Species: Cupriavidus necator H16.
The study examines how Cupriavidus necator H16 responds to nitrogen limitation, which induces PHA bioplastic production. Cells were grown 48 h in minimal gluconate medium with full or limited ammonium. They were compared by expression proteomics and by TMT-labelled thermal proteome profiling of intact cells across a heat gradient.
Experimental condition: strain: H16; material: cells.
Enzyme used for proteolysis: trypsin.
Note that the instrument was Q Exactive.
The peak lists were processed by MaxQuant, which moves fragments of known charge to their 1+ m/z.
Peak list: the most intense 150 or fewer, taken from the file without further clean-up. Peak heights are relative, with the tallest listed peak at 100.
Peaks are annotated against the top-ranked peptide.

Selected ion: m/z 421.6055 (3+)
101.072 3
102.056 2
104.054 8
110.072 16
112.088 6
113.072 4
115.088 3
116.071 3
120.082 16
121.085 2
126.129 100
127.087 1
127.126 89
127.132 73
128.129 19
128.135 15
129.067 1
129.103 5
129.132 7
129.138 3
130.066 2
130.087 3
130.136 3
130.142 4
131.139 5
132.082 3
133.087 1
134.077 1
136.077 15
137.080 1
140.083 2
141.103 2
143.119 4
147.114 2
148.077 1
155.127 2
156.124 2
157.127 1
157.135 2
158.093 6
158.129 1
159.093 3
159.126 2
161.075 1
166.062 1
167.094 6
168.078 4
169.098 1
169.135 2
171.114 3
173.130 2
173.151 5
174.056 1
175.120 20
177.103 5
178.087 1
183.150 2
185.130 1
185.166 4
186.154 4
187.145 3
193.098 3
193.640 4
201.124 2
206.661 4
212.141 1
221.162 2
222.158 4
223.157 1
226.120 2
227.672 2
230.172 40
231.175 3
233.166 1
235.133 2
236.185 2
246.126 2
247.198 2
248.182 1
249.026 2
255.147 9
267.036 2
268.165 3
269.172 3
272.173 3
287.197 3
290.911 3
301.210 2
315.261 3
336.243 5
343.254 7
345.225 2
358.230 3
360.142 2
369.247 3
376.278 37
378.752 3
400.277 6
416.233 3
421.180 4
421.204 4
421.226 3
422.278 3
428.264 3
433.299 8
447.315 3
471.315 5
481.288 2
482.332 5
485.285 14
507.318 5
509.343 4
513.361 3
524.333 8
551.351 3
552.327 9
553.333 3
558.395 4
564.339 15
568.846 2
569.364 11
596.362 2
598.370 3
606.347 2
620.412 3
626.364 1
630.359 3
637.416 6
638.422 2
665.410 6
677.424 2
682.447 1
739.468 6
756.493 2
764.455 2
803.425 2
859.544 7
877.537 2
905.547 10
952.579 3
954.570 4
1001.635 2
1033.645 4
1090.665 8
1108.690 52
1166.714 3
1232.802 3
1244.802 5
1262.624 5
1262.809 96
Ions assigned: reporter (126.13), p (1262.81), reporter (127.13), reporter (127.13), cleaved tag (230.17), y1 (376.28), reporter (128.13), y3 (564.34), reporter (128.14), b3-17 (569.36), Imm-M (104.05), reporter (129.13), Imm-R-17 (112.09), b5-17 (739.47), y2 (507.32), b2-17 (482.33), reporter (131.14), b1^2 (193.64), reporter (130.14), a3 (558.40), reporter (130.14), reporter (129.14), b5^2 (378.75), cleaved tag isotope (231.18), y4 (677.42), y6 (877.54), y5 (764.46), b5 (756.49), b4-17 (682.45)
Putative IDs:
#1 (tmt)-RISLGMK(tmt) (high, 98%)
Molecular formula: C50[13C]8H105N13[15N]2O13S
Share of listed intensity explained: 54%
Bonds covered: 6 of 6
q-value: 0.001